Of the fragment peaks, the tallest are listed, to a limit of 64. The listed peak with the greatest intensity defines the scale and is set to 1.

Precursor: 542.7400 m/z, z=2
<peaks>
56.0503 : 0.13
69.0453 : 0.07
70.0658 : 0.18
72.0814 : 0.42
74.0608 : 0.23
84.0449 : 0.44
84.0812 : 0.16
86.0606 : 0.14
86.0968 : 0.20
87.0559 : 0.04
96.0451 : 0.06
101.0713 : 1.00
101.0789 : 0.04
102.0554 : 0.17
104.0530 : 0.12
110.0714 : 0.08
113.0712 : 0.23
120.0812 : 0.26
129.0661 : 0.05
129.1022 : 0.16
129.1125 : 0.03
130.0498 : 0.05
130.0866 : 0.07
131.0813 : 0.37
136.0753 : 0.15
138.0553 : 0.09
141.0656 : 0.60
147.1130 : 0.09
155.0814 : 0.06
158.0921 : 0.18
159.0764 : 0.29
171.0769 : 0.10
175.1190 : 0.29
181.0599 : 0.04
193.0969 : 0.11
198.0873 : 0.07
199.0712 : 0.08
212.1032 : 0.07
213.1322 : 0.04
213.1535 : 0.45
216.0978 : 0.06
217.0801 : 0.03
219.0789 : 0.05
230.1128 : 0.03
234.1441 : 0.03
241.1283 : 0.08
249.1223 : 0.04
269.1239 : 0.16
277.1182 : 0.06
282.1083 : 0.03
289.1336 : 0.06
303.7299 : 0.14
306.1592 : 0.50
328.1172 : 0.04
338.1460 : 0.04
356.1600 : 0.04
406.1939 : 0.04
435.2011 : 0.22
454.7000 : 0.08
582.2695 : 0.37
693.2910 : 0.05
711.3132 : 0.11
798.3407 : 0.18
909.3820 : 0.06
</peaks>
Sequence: GTQSEFEMR 99%
Modifications: none; Formula: C44H69N13O17S; Theoretical neutral mass: 1083.4655 Da; Share of listed intensity explained: 58%; Backbone bonds with an ion: 7 of 8; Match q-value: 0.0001; Source protein: Proline--tRNA ligase (proS, A0ABM9MRV8); Location: 551-559; Order not shown by the fragments: G1-T2
Identified fragments:
- 175.12: y1 +R
- 306.16: y2 +M
- 435.20: y3 +E
- 582.27: y4 +F
- 711.31: y5 +E
- 356.16: y5^2
- 798.34: y6 +S
- 159.08: b2 +GT
- 158.09: y1-NH3
- 289.13: y2-NH3
- 909.38: y7-NH3
- 454.70: y7-H2O^2
- 141.07: b2-H2O
- 269.12: b3-H2O
- 131.08: a2
- 74.06: imm T
- 84.04: imm E-H2O
- 101.07: imm Q
- 102.06: imm E
- 104.05: imm M
- 120.08: imm F
- 129.11: imm R

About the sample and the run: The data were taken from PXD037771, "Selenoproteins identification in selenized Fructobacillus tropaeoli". The specimen is from Fructobacillus tropaeoli. Sample details: strain: CRL 2034; material: cell-free extract; medium: MRSf; time: 24 h growth; extract: size-exclusion chromatography selenium peak fraction, trypsin digest. Digestion of the proteins employed trypsin. The instrument was Q Exactive HF, and the fragmentation method was HCD.